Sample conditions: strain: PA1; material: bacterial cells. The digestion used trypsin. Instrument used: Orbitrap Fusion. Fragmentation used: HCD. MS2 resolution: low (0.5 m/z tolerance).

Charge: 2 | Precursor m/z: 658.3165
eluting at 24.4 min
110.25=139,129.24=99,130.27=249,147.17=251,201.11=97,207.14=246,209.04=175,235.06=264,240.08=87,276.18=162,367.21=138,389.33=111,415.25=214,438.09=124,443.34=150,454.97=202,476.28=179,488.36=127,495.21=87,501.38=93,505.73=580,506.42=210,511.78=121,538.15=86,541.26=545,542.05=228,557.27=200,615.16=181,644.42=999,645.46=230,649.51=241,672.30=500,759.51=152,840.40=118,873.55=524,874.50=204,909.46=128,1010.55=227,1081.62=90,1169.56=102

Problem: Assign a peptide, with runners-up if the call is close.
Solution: SFAHNDPASLEK - confident, 99%

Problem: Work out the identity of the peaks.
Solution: 147.17: y1, 276.18: y2, 389.33: y3, 476.28: y4, 644.42: y6, 759.51: y7, 873.55: y8, 1010.55: y9, 505.73: y9(2+), 1081.62: y10, 541.26: y10(2+), 235.06: b2, 443.34: b4, 557.27: b5, 672.30: b6, 840.40: b8, 1169.56: b11, 129.24: y1-H2O, 909.46: b9-H2O, 207.14: a2, 415.25: a4, 649.51: precursor-H2O(2+), 110.25: imm. H, 645.46: y6 isotope, 874.50: y8 isotope

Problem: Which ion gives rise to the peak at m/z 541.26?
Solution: The peak at m/z 541.26 is the ion y10(2+), which here means the last 10 residues (AHNDPASLEK), charge 2+.

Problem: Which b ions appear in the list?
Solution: b2, b4, b5, b6, b8 and b11.

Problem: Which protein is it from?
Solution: 8-amino-7-oxononanoate synthase (rkpG, A0A1S1P5A9), residues 199 to 210.

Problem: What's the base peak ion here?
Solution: The signal at m/z 644.42 is annotated y6: the last 6 residues (PASLEK), charge 1+.